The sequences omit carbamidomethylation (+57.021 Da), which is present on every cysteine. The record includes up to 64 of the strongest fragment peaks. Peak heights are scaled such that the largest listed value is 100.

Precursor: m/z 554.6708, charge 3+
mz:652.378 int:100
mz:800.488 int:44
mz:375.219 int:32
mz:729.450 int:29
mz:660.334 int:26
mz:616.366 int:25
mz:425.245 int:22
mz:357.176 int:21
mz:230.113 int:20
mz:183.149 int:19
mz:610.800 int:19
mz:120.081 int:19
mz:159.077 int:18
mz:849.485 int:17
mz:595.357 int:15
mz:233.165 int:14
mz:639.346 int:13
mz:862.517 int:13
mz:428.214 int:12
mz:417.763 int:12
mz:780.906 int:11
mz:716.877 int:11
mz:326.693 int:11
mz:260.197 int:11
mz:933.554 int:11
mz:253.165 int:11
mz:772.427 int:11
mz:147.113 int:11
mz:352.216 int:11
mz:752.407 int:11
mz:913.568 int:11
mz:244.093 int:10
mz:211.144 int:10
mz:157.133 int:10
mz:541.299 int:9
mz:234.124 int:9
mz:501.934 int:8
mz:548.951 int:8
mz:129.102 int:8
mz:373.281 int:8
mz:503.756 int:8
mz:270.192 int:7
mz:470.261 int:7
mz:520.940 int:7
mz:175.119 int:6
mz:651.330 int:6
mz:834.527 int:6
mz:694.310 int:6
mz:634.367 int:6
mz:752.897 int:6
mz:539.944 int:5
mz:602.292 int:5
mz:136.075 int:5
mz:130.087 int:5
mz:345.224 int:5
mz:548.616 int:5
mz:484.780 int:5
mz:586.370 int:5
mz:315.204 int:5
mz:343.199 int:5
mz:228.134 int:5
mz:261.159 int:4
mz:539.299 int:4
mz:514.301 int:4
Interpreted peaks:
y_1 147.113
y_2 260.197
y_3 373.281
y_5 616.366
y_6 729.450
y_7 800.488
y_8 913.568
b_2 270.192
b_5 595.357
b_6 652.378
b_6^2+ 326.693
b_7^2+ 375.219
b_8 862.517
b_9 933.554
y_1-H2O 129.102
y_1-NH3 130.087
b_2-NH3 253.165
b_3-H2O^2+ 175.119
b_6-H2O 634.367
internal PL-CO 183.149
internal PL 211.144
internal IN 228.134
internal NE 244.093
internal INE 357.176
internal AINE 428.214
internal INEI 470.261
ID: IRPLDGPLAINEILK
Posterior probability: 0.99
Other possibilities: none
Elemental formula: C76H132N20O21; Matched intensity: 55%; Source protein: Strictosidine synthase conserved region domain-containing protein (PSYICH_LOCUS11366, A0A9P0D256); Position in protein: 42-56; Taxon: Psylliodes chrysocephalus; Measured neutral mass: 1660.991 Da; Residues whose order the peaks leave open: I1-R2, P3-D5, N11-E12

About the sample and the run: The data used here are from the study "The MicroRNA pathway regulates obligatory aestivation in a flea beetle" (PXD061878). The sample material stems from Psylliodes chrysocephalus. The sample: material: whole body, adult females (pool of 4). Protein digestion was performed with trypsin. Spectra were acquired by HCD fragmentation; the instrument was Q Exactive.